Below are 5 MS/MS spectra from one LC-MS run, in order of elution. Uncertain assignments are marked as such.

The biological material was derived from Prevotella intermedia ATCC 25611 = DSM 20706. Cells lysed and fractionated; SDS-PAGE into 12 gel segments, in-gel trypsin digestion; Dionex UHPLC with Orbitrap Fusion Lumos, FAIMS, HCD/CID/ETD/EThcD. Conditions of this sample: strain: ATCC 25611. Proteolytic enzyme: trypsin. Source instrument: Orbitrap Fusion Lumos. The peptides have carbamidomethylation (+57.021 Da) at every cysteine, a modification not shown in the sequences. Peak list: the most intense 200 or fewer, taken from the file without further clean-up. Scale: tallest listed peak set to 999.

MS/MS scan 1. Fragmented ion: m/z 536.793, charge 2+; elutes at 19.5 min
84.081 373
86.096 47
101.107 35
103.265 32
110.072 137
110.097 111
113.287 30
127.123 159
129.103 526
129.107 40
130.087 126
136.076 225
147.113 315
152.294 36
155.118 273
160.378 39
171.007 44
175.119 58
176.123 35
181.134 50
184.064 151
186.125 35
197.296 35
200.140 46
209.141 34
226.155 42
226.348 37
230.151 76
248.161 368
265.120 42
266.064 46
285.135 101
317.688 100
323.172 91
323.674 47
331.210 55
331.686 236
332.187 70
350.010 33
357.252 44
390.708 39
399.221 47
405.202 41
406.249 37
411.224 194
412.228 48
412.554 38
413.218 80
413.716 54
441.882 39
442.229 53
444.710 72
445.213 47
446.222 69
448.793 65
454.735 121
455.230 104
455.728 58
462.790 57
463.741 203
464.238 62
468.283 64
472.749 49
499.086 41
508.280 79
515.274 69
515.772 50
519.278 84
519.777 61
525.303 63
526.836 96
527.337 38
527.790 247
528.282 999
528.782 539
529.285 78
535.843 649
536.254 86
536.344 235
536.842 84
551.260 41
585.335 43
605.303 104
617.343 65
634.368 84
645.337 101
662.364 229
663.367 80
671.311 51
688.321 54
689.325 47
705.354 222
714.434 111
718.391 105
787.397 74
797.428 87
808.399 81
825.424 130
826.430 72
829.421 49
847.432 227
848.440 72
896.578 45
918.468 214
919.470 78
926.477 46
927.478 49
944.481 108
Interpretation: [Delta:H(2)C(2)]-KAEIGHYTK (0.90)
Theoretical neutral mass: 1071.5713 Da
Peak labels: 84.081 -> Imm-K-NH3; 86.096 -> Imm-L/I; 101.107 -> Imm-K; 110.072 -> Imm-H; 127.123 -> a1; 129.103 -> y1-H2O; 130.087 -> y1-NH3; 136.076 -> Imm-Y; 147.113 -> y1; 155.118 -> b1; 226.155 -> b2; 230.151 -> y2-H2O; 248.161 -> y2; 265.120 -> internal YT; 323.172 -> b6-NH3^2; 323.674 -> b6-NH3^2 M+1; 331.686 -> b6^2; 332.187 -> b6^2 M+1; 411.224 -> y3; 412.228 -> y3 M+1; 413.218 -> b7^2; 413.716 -> b7^2 M+1; 454.735 -> b8-H2O^2; 455.230 -> b8-NH3^2; 455.728 -> b8-NH3^2 M+1; 463.741 -> b8^2; 464.238 -> b8^2 M+1; 468.283 -> b4; 508.280 -> b5-NH3; 525.303 -> b5; 527.790 -> precursor-H2O^2; 528.282 -> precursor-NH3^2; 528.782 -> precursor-NH3^2 M+1; 529.285 -> precursor-NH3^2 M+2; 605.303 -> y5; 634.368 -> a6; 645.337 -> b6-NH3; 662.364 -> b6; 663.367 -> b6 M+1; 718.391 -> y6; 797.428 -> a7; 808.399 -> b7-NH3; 825.424 -> b7; 826.430 -> b7 M+1; 829.421 -> y7-H2O; 847.432 -> y7; 848.440 -> y7 M+1; 918.468 -> y8; 919.470 -> y8 M+1; 926.477 -> b8; 927.478 -> b8 M+1

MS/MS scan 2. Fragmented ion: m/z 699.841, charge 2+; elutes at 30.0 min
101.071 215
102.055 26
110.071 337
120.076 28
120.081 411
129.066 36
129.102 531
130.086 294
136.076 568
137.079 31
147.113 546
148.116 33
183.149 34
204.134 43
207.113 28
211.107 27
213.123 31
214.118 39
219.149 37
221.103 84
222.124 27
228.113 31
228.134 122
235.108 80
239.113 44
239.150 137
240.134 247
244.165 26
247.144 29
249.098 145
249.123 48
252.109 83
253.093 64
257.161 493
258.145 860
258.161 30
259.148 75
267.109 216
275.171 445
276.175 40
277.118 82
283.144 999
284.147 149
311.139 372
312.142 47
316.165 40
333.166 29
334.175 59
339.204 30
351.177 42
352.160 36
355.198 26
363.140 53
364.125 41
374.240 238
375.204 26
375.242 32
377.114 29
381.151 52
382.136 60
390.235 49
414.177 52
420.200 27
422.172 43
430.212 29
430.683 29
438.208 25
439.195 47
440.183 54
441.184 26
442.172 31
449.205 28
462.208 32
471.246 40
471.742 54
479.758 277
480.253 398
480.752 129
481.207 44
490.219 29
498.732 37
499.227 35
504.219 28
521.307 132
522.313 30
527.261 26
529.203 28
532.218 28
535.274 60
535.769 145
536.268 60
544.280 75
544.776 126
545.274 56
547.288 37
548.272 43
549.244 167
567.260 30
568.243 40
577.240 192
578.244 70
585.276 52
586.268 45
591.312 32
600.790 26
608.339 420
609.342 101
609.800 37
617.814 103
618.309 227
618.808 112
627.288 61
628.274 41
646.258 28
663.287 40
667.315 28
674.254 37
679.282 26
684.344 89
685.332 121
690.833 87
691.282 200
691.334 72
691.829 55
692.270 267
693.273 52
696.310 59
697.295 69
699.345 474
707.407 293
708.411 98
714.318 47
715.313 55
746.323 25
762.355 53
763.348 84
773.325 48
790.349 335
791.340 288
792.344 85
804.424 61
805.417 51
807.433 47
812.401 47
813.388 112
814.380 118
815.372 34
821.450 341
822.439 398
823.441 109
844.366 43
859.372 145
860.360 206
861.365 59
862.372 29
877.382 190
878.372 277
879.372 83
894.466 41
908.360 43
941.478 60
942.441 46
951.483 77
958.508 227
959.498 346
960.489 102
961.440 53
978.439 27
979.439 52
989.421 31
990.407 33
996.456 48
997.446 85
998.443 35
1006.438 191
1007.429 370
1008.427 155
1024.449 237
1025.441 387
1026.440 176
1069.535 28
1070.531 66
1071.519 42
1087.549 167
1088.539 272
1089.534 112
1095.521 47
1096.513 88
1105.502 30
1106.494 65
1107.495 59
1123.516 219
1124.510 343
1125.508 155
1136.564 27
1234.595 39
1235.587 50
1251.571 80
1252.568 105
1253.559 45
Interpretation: YFEHN[Deamidated]VSFVQK (0.99)
Theoretical neutral mass: 1397.6616 Da
Peak labels: 101.071 -> Imm-Q; 102.055 -> Imm-E; 110.071 -> Imm-H; 120.081 -> Imm-F; 129.102 -> y1-H2O; 130.086 -> y1-NH3; 136.076 -> Imm-Y; 137.079 -> Imm-Y M+1; 147.113 -> y1; 148.116 -> y1 M+1; 207.113 -> internal SF-CO; 219.149 -> internal FV-CO; 228.134 -> internal VQ; 235.108 -> internal SF; 239.113 -> internal EH-CO; 247.144 -> internal FV; 249.098 -> internal EH-H2O; 249.123 -> internal FE-CO; 253.093 -> internal HN[Deamidated]; 257.161 -> y2-H2O; 258.145 -> y2-NH3; 259.148 -> y2-NH3 M+1; 267.109 -> internal EH; 275.171 -> y2; 276.175 -> y2 M+1; 277.118 -> internal FE; 283.144 -> a2; 284.147 -> a2 M+1; 311.139 -> b2; 312.142 -> b2 M+1; 316.165 -> internal VSF-H2O; 334.175 -> internal VSF; 352.160 -> internal HN[Deamidated]V; 364.125 -> internal EHN[Deamidated]-H2O; 374.240 -> y3; 375.204 -> internal FVQ; 375.242 -> y3 M+1; 382.136 -> internal EHN[Deamidated]; 414.177 -> internal FEH; 422.172 -> b3-H2O; 430.683 -> b7-H2O^2; 439.195 -> internal HN[Deamidated]VS; 440.183 -> b3; 441.184 -> b3 M+1; 449.205 -> internal N[Deamidated]VSF; 471.246 -> y8-H2O^2; 471.742 -> y8-NH3^2; 480.253 -> y8^2; 480.752 -> y8^2 M+1; 481.207 -> internal EHN[Deamidated]V; 504.219 -> b8-H2O^2; 521.307 -> y4; 522.313 -> y4 M+1; 529.203 -> internal FEHN[Deamidated]; 535.769 -> y9-H2O^2; 536.268 -> y9-H2O^2 M+1; 544.776 -> y9^2; 545.274 -> y9^2 M+1; 549.244 -> a4; 577.240 -> b4; 578.244 -> b4 M+1; 591.312 -> y5-NH3; 608.339 -> y5; 609.342 -> y5 M+1; 609.800 -> y10-NH3^2; 618.309 -> y10^2; 618.808 -> y10^2 M+1; 674.254 -> b5-H2O; 690.833 -> precursor-H2O^2; 691.334 -> precursor-H2O^2 M+1; 692.270 -> b5; 693.273 -> b5 M+1; 707.407 -> y6; 708.411 -> y6 M+1; 763.348 -> a6; 773.325 -> b6-H2O; 791.340 -> b6; 792.344 -> b6 M+1; 804.424 -> y7-H2O; 805.417 -> y7-NH3; 822.439 -> y7; 823.441 -> y7 M+1; 860.360 -> b7-H2O; 861.365 -> b7-H2O M+1; 862.372 -> b7-H2O M+2; 878.372 -> b7; 879.372 -> b7 M+1; 941.478 -> y8-H2O; 959.498 -> y8; 997.446 -> a8; 998.443 -> a8 M+1; 1007.429 -> b8-H2O; 1008.427 -> b8-H2O M+1; 1025.441 -> b8; 1026.440 -> b8 M+1; 1070.531 -> y9-H2O; 1071.519 -> y9-NH3; 1088.539 -> y9; 1089.534 -> y9 M+1; 1096.513 -> a9; 1106.494 -> b9-H2O; 1107.495 -> b9-H2O M+1; 1124.510 -> b9; 1125.508 -> b9 M+1; 1252.568 -> b10

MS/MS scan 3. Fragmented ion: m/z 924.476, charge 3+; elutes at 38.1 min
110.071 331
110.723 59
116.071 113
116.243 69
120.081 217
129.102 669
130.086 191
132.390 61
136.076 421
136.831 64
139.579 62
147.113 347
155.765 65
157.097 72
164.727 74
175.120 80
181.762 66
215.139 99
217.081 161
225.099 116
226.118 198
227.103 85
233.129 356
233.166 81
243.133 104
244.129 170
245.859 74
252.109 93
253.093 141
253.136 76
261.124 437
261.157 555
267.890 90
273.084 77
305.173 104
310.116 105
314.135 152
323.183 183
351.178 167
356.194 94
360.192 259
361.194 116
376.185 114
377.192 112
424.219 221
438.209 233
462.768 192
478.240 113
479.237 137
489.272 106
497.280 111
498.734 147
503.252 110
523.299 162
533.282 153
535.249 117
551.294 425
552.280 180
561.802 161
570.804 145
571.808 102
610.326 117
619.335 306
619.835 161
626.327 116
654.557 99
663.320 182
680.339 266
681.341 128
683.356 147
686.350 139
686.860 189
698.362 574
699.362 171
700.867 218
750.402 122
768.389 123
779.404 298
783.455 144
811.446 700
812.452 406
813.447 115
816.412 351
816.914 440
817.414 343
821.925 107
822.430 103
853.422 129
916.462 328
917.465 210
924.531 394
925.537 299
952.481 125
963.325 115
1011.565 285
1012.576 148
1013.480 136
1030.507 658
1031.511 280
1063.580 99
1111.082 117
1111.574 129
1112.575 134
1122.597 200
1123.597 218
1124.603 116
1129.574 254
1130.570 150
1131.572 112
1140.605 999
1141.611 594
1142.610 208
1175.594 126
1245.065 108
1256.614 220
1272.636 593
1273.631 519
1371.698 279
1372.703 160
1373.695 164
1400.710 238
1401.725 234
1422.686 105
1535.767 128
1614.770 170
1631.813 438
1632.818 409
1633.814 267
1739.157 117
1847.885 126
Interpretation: KGHDIFILSEPYVE[Methyl]VNHVQQYNK (0.90)
Theoretical neutral mass: 2770.4079 Da | Protein: Uncharacterized protein (CUB97_09355, A0A2M8MBF3) | Taxon: Prevotella intermedia
Peak labels: 110.071 -> Imm-H; 120.081 -> Imm-F; 129.102 -> y1-H2O; 130.086 -> y1-NH3; 136.076 -> Imm-Y; 147.113 -> y1; 215.139 -> internal VE[Methyl]-CO; 217.081 -> internal SE; 225.099 -> internal HD-CO; 227.103 -> internal EP; 233.129 -> internal PY-CO; 243.133 -> internal VE[Methyl]; 244.129 -> y2-NH3; 252.109 -> internal NH; 253.093 -> internal HD; 261.124 -> internal PY; 261.157 -> y2; 305.173 -> b3-H2O; 310.116 -> internal GHD; 314.135 -> internal SEP; 323.183 -> b3; 351.178 -> internal VNH; 356.194 -> internal VQQ; 360.192 -> internal PYV; 361.194 -> internal PYV M+1; 376.185 -> internal DIF; 424.219 -> y3; 438.209 -> b4; 462.768 -> b8^2; 479.237 -> internal NHVQ; 489.272 -> internal DIFI; 497.280 -> b9-H2O^2; 503.252 -> internal PYVE[Methyl]; 523.299 -> a5; 533.282 -> b5-H2O; 535.249 -> y4-NH3; 551.294 -> b5; 552.280 -> y4; 561.802 -> b10-H2O^2; 570.804 -> b10^2; 610.326 -> b11-H2O^2; 619.335 -> b11^2; 619.835 -> b11^2 M+1; 663.320 -> y5-NH3; 680.339 -> y5; 681.341 -> y5 M+1; 686.350 -> y11^2; 698.362 -> b6; 699.362 -> b6 M+1; 700.867 -> b12^2; 750.402 -> b13^2; 779.404 -> y6; 783.455 -> a7; 811.446 -> b7; 812.452 -> b7 M+1; 816.412 -> y13^2; 816.914 -> y13^2 M+1; 817.414 -> y13^2 M+2; 821.925 -> b14^2; 822.430 -> b14^2 M+1; 916.462 -> y7; 917.465 -> y7 M+1; 1011.565 -> b9; 1012.576 -> b9 M+1; 1013.480 -> y8-NH3; 1030.507 -> y8; 1031.511 -> y8 M+1; 1111.082 -> y18^2; 1122.597 -> b10-H2O; 1123.597 -> b10-H2O M+1; 1124.603 -> b10-H2O M+2; 1129.574 -> y9; 1130.570 -> y9 M+1; 1131.572 -> y9 M+2; 1140.605 -> b10; 1141.611 -> b10 M+1; 1142.610 -> b10 M+2; 1272.636 -> y10; 1273.631 -> y10 M+1; 1371.698 -> y11; 1372.703 -> y11 M+1; 1373.695 -> y11 M+2; 1400.710 -> b12; 1401.725 -> b12 M+1; 1614.770 -> y13-NH3; 1631.813 -> y13; 1632.818 -> y13 M+1; 1633.814 -> y13 M+2; 1847.885 -> y15

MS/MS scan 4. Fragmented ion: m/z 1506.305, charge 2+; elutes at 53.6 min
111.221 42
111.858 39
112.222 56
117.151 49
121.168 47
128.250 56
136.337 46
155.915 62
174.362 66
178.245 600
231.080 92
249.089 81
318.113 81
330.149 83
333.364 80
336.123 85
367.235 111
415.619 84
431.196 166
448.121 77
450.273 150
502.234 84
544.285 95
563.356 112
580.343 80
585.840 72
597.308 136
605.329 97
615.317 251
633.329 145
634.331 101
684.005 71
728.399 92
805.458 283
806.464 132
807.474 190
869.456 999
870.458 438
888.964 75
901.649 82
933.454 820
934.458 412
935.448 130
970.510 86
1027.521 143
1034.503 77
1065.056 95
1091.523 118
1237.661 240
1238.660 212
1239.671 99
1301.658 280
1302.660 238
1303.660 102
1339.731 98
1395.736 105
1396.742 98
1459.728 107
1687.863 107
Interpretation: IALTM[Oxidation]SIPLAANLGGIGTPIGTPPNM[Dioxidation]IAMK (0.25); alternatively IALTM[Oxidation]SIPLAANLGGIGTPIGTPPNMIAM[Dioxidation]K (0.15)
Peak labels under the best match: 318.113 -> internal TM[Oxidation]S-H2O; 336.123 -> internal TM[Oxidation]S; 580.343 -> internal PLAANL; 605.329 -> a6; 615.317 -> b6-H2O; 633.329 -> b6; 634.331 -> b6 M+1; 728.399 -> b7-H2O; 933.454 -> y8; 934.458 -> y8 M+1; 1034.503 -> y9; 1091.523 -> y10; 1301.658 -> y12; 1302.660 -> y12 M+1; 1303.660 -> y12 M+2; 1459.728 -> y14

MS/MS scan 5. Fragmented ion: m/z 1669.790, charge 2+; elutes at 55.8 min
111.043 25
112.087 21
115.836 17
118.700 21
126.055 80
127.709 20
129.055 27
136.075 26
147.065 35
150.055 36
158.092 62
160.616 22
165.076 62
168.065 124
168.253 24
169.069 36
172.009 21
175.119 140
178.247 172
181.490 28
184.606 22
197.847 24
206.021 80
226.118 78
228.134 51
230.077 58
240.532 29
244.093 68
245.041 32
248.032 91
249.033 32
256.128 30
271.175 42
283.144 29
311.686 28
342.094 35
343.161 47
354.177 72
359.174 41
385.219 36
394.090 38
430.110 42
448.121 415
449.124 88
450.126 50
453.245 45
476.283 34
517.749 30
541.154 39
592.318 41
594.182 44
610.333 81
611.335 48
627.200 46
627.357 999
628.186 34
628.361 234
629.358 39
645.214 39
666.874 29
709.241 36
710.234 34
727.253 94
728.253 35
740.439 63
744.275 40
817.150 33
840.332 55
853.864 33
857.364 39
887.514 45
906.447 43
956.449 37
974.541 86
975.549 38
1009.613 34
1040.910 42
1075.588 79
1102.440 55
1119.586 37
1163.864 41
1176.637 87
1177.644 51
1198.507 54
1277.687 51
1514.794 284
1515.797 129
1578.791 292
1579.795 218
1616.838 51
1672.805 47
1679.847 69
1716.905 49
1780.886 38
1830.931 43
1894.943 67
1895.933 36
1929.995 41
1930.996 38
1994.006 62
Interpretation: DNEGNDVINMLEVNTTPGM[Oxidation]TTTSFIPQQVR selected as M+1 (0.80); alternatively DNEGNDVINMLEVNTTP[Oxidation]GMTTTSFIPQQVR selected as M+1 (0.20)
Protein: D-alanine--D-alanine ligase (ddl, A0A2M8TVZ4) | Taxon: Prevotella intermedia
Peak labels under the best match: 112.087 -> Imm-R-NH3; 158.092 -> y1-NH3; 175.119 -> y1; 226.118 -> internal PQ; 228.134 -> internal IN; 230.077 -> b2; 244.093 -> internal NE; 256.128 -> internal TPG; 342.094 -> b3-NH3; 343.161 -> internal EVN; 354.177 -> internal PQQ; 359.174 -> internal INM; 385.219 -> y3-NH3; 453.245 -> internal PQQV; 610.333 -> y5-NH3; 611.335 -> y5-NH3 M+1; 627.200 -> b6-H2O; 627.357 -> y5; 628.186 -> b6-NH3; 628.361 -> y5 M+1; 645.214 -> b6; 727.253 -> b7-NH3; 728.253 -> b7-NH3 M+1; 740.439 -> y6; 744.275 -> b7; 840.332 -> b8-NH3; 857.364 -> b8; 887.514 -> y7; 974.541 -> y8; 975.549 -> y8 M+1; 1075.588 -> y9; 1102.440 -> b10; 1176.637 -> y10; 1177.644 -> y10 M+1; 1198.507 -> b11-NH3; 1277.687 -> y11; 1514.794 -> y14-CH4SO; 1515.797 -> y14-CH4SO M+1; 1578.791 -> y14; 1579.795 -> y14 M+1; 1679.847 -> y15; 1780.886 -> y16; 1830.931 -> y17-CH4SO; 1894.943 -> y17; 1895.933 -> y17 M+1; 1929.995 -> y18-CH4SO; 1930.996 -> y18-CH4SO M+1; 1994.006 -> y18